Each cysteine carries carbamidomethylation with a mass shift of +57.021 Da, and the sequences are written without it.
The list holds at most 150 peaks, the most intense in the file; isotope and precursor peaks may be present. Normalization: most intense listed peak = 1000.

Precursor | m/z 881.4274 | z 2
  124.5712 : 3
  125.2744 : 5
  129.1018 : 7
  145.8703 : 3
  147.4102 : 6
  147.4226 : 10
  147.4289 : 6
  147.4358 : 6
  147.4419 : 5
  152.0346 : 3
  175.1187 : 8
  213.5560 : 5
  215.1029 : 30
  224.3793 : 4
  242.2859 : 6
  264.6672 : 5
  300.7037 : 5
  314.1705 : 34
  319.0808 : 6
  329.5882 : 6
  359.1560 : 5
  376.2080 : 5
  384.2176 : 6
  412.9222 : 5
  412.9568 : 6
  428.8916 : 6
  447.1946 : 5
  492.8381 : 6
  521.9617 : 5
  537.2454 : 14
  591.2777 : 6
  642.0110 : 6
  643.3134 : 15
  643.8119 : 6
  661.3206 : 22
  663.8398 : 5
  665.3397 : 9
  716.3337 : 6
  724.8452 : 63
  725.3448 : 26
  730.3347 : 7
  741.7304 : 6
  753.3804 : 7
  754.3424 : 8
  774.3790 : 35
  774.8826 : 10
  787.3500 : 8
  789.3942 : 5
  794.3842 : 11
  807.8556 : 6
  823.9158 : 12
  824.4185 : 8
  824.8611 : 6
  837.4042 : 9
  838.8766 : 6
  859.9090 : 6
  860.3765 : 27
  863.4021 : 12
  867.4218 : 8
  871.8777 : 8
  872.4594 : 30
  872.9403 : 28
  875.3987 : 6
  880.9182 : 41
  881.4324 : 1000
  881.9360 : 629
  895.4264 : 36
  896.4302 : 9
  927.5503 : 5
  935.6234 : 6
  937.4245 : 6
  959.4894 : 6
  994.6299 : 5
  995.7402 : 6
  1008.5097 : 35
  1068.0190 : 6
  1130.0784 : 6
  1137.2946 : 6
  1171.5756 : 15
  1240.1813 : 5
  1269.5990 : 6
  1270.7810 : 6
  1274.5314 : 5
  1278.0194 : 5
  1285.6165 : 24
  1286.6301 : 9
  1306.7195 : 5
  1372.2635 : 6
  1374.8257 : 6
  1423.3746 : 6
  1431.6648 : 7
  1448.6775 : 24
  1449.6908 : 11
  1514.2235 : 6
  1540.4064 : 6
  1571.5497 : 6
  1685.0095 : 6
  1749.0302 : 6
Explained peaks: 175.12 y1 +R, 537.25 y4 +TTC, 665.34 y5 +K, 794.38 y6 +E, 895.43 y7 +T, 1008.51 y8 +I, 1171.58 y9 +Y, 1285.62 y10 +N, 643.31 y10^2+, 1448.68 y11 +Y, 724.85 y11^2+, 774.38 y12^2+ +V, 823.92 y13^2+ +V, 215.10 b2 +DV, 314.17 b3 +V, 591.28 b5 +YN, 754.34 b6 +Y, 867.42 b7 +I, 663.84 b11^2+, 1431.66 y11-NH3, 716.33 y11-NH3^2+, 881.43 p^2+, 643.81 y10^2+ isotope, 725.34 y11^2+ isotope, 774.88 y12^2+ isotope, 824.42 y13^2+ isotope, 881.94 p^2+ isotope, 896.43 y7 isotope, 1286.63 y10 isotope, 1449.69 y11 isotope
Sequence: DVVYNYITEKTTCR (confidence 99%)
PTMs: only the fixed ones; Chemical formula: C76H120N20O26S; Calculated mass: 1760.8403 Da; Precursor error: -0.1 ppm; Intensity explained: 80%; Observed mass: 1760.840 Da

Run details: The sample: run type: standard. MS2 fragmentation method: HCD. No biological sample was used; the peptides were synthesised.